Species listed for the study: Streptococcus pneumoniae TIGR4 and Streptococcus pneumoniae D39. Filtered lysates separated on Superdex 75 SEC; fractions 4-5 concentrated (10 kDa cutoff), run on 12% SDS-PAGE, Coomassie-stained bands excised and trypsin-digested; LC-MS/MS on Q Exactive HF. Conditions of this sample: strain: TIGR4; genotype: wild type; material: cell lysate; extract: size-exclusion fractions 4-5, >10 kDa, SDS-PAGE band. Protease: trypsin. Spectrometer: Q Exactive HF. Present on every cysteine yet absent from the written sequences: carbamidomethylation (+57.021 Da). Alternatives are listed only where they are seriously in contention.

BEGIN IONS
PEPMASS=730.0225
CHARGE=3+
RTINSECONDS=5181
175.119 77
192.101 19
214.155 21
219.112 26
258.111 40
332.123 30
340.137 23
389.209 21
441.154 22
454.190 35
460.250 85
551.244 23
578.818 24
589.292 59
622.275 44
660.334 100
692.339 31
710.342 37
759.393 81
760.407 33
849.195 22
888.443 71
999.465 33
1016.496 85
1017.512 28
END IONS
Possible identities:
- QIDGGPAAFDSLQEVAEAVDR - 0.90
Elemental formula: C93H146N26O35
Explained intensity: 78%
Backbone bonds with an ion: 9 of 20
Protein match: L-lactate oxidase (lctO, A0A0H2ZRA5)
Taxon: Streptococcus pneumoniae
Observed mass: 2187.046 Da
Stretches of unproven order: Q1-A8, F9-L12, V19-D20
What each peak is:
175.119  y1
214.155  a2
219.112  AF internal
389.209  y3
454.190  b5-NH3
460.250  y4
551.244  b6-NH3
589.292  y5
622.275  b7-NH3
660.334  y6
692.339  b8-H2O
710.342  b8
759.393  y7
888.443  y8
999.465  y9-NH3
1016.496  y9